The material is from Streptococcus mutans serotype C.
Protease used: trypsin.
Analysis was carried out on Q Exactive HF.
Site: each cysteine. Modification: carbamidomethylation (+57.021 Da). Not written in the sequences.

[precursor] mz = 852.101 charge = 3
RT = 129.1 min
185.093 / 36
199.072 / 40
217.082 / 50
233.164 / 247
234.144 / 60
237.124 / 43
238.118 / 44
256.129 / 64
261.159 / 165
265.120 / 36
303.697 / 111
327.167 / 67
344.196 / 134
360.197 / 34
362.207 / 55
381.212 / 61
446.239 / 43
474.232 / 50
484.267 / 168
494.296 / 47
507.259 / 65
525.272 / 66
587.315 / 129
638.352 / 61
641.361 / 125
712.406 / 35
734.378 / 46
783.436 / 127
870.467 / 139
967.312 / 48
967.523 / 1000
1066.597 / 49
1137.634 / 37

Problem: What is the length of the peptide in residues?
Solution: 23 amino acid residues.

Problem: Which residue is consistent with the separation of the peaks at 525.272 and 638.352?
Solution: The match is leucine or isoleucine (L/I): gap 113.080, residue mass 113.084.

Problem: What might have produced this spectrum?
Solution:
#1 FLTYIFNSNTSEAVPSAAFLFSK	firm, 99%

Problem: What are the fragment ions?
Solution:
y9	967.523
a2	233.164
y9(2+)	484.267
b2	261.159
y8	870.467
b3-H2O	344.196
PSAAFL internal	587.315
y7	783.436
y5	641.361
PSAA internal	327.167
b4	525.272
b4-H2O	507.259
PSA internal	256.129
b5	638.352
y3	381.212
y2	234.144
b3	362.207
PSAAF internal	474.232
SE internal	217.082
y10	1066.597
y4	494.296
PSA-H2O internal	238.118
TY-CO internal	237.124
SE-H2O internal	199.072
y11	1137.634
TY internal	265.120
PS internal	185.093
y6	712.406

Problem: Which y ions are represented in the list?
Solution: y2, y3, y4, y5, y6, y7, y8, y9, y10 and y11.

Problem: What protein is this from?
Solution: Cation-transporting P-type ATPase (IGS65_000915, A0AAX1K2Q8), residues 715 to 737.

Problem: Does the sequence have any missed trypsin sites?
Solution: It has none.